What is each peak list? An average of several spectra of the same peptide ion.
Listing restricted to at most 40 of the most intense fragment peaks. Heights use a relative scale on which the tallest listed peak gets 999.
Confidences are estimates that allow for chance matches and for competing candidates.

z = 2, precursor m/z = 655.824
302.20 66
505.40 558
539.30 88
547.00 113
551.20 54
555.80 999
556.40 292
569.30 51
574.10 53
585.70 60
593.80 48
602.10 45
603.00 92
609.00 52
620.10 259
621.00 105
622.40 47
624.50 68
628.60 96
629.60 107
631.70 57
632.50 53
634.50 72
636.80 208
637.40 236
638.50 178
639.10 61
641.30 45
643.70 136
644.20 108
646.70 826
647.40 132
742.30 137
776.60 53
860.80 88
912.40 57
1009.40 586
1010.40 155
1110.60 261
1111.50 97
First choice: TVTPGIFSC[Carbamidomethyl]SNK 0.90
PTMs: carbamidomethylation on C9; Intensity explained: 57%; Bond coverage: 4 of 11; From protein: U3 small nucleolar RNA-associated protein 22 (utp22, O94676); Organism: Schizosaccharomyces pombe
What each peak is: 302.20 = b3 | 505.40 = y9^2+ | 551.20 = b6-18 | 555.80 = y10^2+ | 569.30 = b6 | 646.70 = parent-18^2+ | 742.30 = y6 | 912.40 = y8 | 1009.40 = y9 | 1010.40 = y9 isotope | 1110.60 = y10 | 1111.50 = y10 isotope

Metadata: Species of origin: Schizosaccharomyces pombe. Fragmented using CID. Low-resolution MS/MS; allow 0.5 m/z on fragment masses.